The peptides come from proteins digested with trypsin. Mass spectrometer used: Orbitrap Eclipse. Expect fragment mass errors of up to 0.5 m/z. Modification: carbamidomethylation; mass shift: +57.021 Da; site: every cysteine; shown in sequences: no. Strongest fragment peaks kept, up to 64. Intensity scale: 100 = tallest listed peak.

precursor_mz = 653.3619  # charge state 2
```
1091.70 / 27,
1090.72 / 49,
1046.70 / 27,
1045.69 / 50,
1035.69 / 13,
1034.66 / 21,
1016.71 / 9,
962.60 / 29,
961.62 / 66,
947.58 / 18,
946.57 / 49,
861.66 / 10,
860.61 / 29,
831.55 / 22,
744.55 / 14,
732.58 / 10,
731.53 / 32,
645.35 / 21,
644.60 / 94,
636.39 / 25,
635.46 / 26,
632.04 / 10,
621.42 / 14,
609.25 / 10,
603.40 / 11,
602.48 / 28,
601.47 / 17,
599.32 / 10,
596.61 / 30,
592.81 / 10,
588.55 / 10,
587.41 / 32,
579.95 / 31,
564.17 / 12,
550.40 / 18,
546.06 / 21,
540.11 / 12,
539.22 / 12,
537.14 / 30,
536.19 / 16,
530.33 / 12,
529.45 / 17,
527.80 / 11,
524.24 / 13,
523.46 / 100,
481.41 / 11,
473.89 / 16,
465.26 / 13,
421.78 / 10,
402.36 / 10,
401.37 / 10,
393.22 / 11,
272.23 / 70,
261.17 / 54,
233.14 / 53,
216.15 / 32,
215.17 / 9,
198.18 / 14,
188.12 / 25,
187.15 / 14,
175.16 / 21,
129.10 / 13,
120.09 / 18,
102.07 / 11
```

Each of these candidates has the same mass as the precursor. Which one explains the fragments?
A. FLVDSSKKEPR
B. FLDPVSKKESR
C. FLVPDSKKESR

Pick A, FLVDSSKKEPR. Number of matched b and y ions: 13 for A, 5 for B and 7 for C.

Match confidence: 99%
Annotation: 523.46: y9++; 644.60: precursor-H2O++; 272.23: y2; 261.17: b2; 233.14: a2; 1045.69: y9; 946.57: y8; 579.95: y10++; 1046.70: y9 13C; 831.55: y7; 175.16: y1; 1034.66: b9; 947.58: y8 13C; 529.45: y4; 473.89: y8++; 621.42: a6; 744.55: y6; 1035.69: b9 13C; 401.37: y3